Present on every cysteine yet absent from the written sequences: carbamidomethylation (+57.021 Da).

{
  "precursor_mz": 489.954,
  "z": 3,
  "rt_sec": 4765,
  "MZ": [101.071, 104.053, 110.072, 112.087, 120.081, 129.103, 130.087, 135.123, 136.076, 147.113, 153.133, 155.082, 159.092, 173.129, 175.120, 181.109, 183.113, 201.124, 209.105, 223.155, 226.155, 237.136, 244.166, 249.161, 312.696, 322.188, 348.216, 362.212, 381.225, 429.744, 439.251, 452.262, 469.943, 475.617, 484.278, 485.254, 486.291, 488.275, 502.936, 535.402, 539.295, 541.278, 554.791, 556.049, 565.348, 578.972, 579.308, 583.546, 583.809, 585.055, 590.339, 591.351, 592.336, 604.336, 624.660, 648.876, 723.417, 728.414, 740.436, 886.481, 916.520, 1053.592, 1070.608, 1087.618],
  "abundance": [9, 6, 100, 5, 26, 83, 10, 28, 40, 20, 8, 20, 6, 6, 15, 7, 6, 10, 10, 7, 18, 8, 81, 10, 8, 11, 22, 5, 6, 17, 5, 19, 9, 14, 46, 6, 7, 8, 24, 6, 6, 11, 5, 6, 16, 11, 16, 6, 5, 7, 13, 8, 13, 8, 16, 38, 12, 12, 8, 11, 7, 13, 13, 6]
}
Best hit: [+43.0058]-KLDRLAYIAHPK (very high)
Elemental formula: C67H110N20O17
Share of listed intensity explained: 60%
Protein: Large ribosomal subunit protein eL29 (RPL29, P47914)
Species: Homo sapiens
Peak annotations: y1 (147.11); y2 (244.17); y3 (381.23); y4 (452.26); y5 (565.35); y6 (728.41); y10 2+ (592.34); y11 2+ (648.88); b6 (740.44); b9 (1087.62); y1-H2O (129.10); y1-NH3 (130.09); y2-H2O (226.16); b4-NH3 (539.30); b6-NH3 (723.42); b6-NH3 2+ (362.21); b7-NH3 (886.48); b9-NH3 (1070.61); b10-NH3 2+ (604.34); p-NH3 3+ (484.28); AH-CO internal (181.11); AH internal (209.11); IAH internal (322.19); YIAH internal (485.25); immonium H (110.07); immonium R-NH3 (112.09); immonium Y (136.08)

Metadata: Species: Homo sapiens. Protein cleavage by trypsin. Fragmented using HCD.